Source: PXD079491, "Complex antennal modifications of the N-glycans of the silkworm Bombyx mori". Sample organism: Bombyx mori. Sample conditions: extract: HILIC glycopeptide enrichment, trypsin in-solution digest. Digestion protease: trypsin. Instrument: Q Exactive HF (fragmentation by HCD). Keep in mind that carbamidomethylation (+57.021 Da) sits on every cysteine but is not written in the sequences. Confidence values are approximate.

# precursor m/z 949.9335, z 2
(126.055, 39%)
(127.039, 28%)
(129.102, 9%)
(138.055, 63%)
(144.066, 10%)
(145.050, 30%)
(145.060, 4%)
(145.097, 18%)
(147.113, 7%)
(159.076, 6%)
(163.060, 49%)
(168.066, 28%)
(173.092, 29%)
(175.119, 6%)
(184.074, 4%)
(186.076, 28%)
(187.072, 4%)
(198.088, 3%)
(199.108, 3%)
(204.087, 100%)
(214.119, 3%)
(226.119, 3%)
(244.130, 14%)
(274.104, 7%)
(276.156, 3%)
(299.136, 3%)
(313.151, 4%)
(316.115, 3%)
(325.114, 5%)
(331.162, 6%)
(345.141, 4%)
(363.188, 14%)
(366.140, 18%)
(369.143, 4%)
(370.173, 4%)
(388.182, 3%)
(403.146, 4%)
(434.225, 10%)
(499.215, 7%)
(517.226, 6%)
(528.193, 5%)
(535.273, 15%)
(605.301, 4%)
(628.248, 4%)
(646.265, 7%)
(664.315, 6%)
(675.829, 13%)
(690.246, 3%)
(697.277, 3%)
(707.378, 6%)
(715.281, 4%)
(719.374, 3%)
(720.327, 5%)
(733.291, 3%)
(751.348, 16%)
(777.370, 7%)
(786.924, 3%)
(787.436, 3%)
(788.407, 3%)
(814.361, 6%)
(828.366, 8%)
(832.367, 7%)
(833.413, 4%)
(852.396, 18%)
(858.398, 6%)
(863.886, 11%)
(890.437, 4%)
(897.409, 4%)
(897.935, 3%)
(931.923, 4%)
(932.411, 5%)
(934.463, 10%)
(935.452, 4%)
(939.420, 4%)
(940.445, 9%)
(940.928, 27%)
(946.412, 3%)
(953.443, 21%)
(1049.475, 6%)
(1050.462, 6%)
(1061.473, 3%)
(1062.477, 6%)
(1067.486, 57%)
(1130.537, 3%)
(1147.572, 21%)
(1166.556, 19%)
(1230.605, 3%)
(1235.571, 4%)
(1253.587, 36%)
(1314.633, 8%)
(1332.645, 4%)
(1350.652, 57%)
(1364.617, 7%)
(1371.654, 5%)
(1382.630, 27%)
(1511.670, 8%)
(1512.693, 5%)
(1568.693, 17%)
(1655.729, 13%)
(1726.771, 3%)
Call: TAASGEESVNTTSETASEK [almost certain, 99%]
Molecular formula: C74H123N21O37
Calculated monoisotopic mass: 1897.8389 Da
Precursor error: +7.1 ppm
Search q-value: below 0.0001
Stretches of unproven order: T1-A2
Marked peaks: 147.113 y1 +K, 276.156 y2 +E, 363.188 y3 +S, 434.225 y4 +A, 535.273 y5 +T, 664.315 y6 +E, 751.348 y7 +S, 852.396 y8 +T, 953.443 y9 +T, 1067.486 y10 +N, 1166.556 y11 +V, 1253.587 y12 +S, 1382.630 y13 +E, 1511.670 y14 +E, 1568.693 y15 +G, 1655.729 y16 +S, 828.366 y16 2+, 1726.771 y17 +A, 863.886 y17 2+, 173.092 b2 +TA, 244.130 b3 +A, 331.162 b4 +S, 388.182 b5 +G, 517.226 b6 +E, 646.265 b7 +E, 832.367 b9 +SV, 946.412 b10 +N, 129.102 y1-H2O, 1049.475 y10-H2O, 1050.462 y10-NH3, 1235.571 y12-H2O, 1364.617 y13-H2O, 226.119 b3-H2O, 313.151 b4-H2O, 370.173 b5-H2O, 499.215 b6-H2O, 814.361 b9-H2O, 145.097 a2, 940.928 precursor-H2O 2+, 145.060 int. SG, 159.076 int. AS, 187.072 int. GE, 214.119 int. VN, 274.104 int. SGE, 316.115 int. GEE, 345.141 int. ASGE, 403.146 int. SGEE